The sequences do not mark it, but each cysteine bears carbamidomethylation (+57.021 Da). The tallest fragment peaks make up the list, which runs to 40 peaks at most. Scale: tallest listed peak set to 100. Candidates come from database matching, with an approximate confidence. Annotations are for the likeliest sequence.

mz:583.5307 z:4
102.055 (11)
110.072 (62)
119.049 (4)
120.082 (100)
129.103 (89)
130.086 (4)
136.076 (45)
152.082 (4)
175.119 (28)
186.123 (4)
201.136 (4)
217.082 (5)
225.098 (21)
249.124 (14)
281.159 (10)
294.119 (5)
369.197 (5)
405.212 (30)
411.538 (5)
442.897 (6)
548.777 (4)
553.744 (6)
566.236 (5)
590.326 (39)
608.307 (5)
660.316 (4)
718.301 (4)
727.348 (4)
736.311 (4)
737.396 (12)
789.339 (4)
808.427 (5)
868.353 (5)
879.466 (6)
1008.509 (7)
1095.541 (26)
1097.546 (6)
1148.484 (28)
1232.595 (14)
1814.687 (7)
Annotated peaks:
- y1, 175.12
- y5, 590.33
- y6, 737.40
- y6(2+), 369.20
- y7, 808.43
- y8, 879.47
- y9, 1008.51
- y10, 1095.54
- y11, 1232.60
- y11(3+), 411.54
- y12(2+), 660.32
- b3, 405.21
- b6, 736.31
- b6-H2O, 718.30
- b14-NH3(2+), 789.34
- int. GK, 186.12
- int. ES, 217.08
- int. SH, 225.10
- E immonium, 102.06
- H immonium, 110.07
- F immonium, 120.08
- Y immonium, 136.08
Shortlist: {"KFESDEYLSHSEAAFGKTER": 0.99}
Precursor error: +5.2 ppm | Explained intensity: 68% | Bonds covered: 11 of 19 | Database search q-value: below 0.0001 | From protein: Uncharacterized protein (FUT82_15435, A0A0B7GUU1) | Measured neutral mass: 2330.094 Da

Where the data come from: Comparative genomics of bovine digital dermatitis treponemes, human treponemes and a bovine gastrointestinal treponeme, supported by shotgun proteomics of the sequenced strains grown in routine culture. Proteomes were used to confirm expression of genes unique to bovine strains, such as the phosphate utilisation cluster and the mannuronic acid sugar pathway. The sample: material: cell pellet. Cleavage enzyme: trypsin. What were the spectra measured on? Q Exactive.